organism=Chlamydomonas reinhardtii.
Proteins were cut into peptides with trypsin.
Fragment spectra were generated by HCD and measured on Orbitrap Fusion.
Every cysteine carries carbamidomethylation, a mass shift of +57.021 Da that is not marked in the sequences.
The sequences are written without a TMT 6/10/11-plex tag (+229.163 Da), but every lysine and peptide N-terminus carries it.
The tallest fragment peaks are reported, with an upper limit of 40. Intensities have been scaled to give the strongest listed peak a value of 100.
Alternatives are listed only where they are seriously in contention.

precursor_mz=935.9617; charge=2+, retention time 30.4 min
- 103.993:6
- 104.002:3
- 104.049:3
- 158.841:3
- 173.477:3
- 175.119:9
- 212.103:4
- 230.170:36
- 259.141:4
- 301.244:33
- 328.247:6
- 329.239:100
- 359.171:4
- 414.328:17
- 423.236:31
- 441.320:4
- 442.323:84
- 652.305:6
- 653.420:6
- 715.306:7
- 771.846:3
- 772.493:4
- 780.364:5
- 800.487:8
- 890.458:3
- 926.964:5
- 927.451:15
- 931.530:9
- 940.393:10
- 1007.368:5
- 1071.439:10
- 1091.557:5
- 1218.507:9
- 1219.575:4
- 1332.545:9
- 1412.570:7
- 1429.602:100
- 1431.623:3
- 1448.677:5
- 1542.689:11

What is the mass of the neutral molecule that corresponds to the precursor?
1869.909 Da = 2 × (m/z − 1.00728).

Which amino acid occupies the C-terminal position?
It is arginine (R).

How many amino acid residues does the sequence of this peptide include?
14 residues long.

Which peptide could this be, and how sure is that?
VIPNFMCQGGDFTR (prob. 99%)

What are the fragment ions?
175.119: y1, 212.103: PN internal, 230.170: tag ion, 259.141: y2-NH3, 301.244: a1, 329.239: b1, 359.171: PNF internal, 414.328: a2, 423.236: y3, 442.323: b2, 652.305: y6, 653.420: b4, 715.306: y12^2, 771.846: y13^2, 772.493: a5, 780.364: y7, 800.487: b5, 926.964: p-H2O^2, 927.451: p-NH3^2, 931.530: b6, 940.393: y8, 1071.439: y9, 1091.557: b7, 1218.507: y10, 1332.545: y11, 1412.570: y12-NH3, 1429.602: y12, 1448.677: b11, 1542.689: y13

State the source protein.
Peptidyl-prolyl cis-trans isomerase (cyp1, O65104), residues 63 to 76 (not unique: other genes encoding it, 1).

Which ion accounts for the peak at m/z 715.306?
m/z: 715.306 | Ion: y12^2 | Description: the last 12 residues (PNFMCQGGDFTR), charge 2+

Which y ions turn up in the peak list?
y1, y3, y6, y7, y8, y9, y10, y11, y12 and y13.